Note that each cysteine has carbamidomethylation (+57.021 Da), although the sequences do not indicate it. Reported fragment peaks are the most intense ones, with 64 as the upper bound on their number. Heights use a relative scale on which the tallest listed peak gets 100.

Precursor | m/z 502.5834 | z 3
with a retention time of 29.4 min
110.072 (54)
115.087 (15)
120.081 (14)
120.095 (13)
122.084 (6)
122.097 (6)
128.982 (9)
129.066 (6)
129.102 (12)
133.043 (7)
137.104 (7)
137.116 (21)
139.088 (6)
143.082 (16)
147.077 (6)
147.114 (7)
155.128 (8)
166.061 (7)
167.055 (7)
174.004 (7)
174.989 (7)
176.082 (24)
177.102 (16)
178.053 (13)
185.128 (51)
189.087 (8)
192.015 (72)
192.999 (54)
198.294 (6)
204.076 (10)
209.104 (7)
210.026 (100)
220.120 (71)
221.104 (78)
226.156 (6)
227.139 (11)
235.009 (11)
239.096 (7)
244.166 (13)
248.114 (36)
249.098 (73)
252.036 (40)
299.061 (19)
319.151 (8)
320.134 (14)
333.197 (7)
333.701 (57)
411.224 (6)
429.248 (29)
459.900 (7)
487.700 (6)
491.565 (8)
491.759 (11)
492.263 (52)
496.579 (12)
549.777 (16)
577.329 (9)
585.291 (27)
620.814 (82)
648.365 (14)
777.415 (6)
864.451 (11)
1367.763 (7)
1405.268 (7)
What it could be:
  QHAADTSEAR(+10)PFR(+10), high
Modifications: a heavy SILAC label on R10 and a heavy SILAC label on R13
Mass error: -0.1 ppm
Intensity explained: 40%
Bonds covered: 8 of 12
Stretches of unproven order: T6-E8, A9-R10, P11-F12
Assigned peaks:
ion	m/z
H immonium	110.072
F immonium	120.081
y1	185.128
b2-H2O	248.114
b2-NH3	249.098
b3-H2O	319.151
b3-NH3	320.134
y5(2+)	333.701
y3	429.248
y12(3+)	459.900
y8(2+)	492.263
precursor-H2O(3+)	496.579
y9(2+)	549.777
y10(2+)	585.291
y11(2+)	620.814
y7-H2O	864.451

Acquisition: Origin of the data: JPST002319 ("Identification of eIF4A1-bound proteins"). The sample was taken from Homo sapiens. Sample conditions: strain: HEK293; material: cells; extract: streptavidin pulldown; silac mix: light naive cells vs heavy SBP-tagged eIF4A1-expressing cells. The peptides result from digestion with trypsin. The experiment used Q Exactive as its mass spectrometer.